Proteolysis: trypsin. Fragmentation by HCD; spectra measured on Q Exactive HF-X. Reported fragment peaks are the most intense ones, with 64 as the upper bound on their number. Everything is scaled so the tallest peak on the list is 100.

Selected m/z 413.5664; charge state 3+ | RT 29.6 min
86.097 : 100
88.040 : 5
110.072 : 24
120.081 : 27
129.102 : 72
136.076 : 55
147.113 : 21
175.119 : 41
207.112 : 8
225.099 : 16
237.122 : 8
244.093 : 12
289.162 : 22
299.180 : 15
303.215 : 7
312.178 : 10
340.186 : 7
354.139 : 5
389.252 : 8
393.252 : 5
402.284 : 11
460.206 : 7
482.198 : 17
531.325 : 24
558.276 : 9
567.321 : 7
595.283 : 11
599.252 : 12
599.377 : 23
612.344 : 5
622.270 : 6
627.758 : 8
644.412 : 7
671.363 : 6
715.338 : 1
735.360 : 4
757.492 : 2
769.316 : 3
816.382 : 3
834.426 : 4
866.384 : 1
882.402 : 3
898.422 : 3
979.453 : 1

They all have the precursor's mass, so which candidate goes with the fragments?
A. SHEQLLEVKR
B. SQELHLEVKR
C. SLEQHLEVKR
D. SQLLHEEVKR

Chosen: A (SHEQLLEVKR).

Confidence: confident
Assignments:
86.10 imm L/I
110.07 imm H
175.12 y(1)
225.10 b(2)
303.22 y(2)
354.14 b(3)
402.28 y(3)
482.20 b(4)
531.33 y(4)
567.32 y(9)-H2O++
595.28 b(5)
644.41 y(5)
757.49 y(6)